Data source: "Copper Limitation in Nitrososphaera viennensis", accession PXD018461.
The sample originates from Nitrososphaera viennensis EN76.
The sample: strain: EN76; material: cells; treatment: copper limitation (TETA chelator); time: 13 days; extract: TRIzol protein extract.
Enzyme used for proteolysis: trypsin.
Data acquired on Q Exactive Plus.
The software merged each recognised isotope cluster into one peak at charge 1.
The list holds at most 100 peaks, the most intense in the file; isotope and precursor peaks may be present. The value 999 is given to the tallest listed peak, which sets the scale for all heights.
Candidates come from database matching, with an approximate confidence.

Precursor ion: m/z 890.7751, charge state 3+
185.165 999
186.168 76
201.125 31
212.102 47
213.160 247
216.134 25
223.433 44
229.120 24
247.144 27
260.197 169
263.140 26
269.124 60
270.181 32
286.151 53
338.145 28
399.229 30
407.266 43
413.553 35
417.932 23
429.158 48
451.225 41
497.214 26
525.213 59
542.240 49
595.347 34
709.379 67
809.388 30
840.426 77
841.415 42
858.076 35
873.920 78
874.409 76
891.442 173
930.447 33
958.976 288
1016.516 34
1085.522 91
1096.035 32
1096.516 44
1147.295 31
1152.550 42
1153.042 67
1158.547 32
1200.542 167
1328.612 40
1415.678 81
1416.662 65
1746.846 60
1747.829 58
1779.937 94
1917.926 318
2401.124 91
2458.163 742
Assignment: VIGPNC(cam)LGIMSLSKDNMMNSTFLK
P(correct): 0.99
Elemental formula: C114H192N30O35S4 | Theoretical neutral mass: 2669.3049 Da | Precursor mass error: -0.5 ppm | Bonds covered: 15 of 23 | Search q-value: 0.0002 | Protein match: Acetyl-CoA synthetase (ADP-forming) (NVIE_024650, A0A060HJJ1) | Position in protein: 125-148 | Protein's organism: Nitrososphaera viennensis | Measured neutral mass: 2669.303 Da
Peak identities: 185.165 is a2, 186.168 is a2 isotope, 201.125 is int SL, 212.102 is int PN, 213.160 is b2, 216.134 is int SK, 260.197 is y2, 269.124 is int GPN, 270.181 is b3, 407.266 is y3, 429.158 is int GPNC(cam), 542.240 is int PNC(cam)LG, 595.347 is y5, 709.379 is y6, 840.426 is y7, 841.415 is b16-H2O++, 873.920 is y15++, 930.447 is y16++, 958.976 is y17++, 1085.522 is y9, 1152.550 is y20++, 1153.042 is y20++ isotope, 1200.542 is y10, 1328.612 is y11, 1415.678 is y12, 1746.846 is y15, 2401.124 is y21, 2458.163 is y22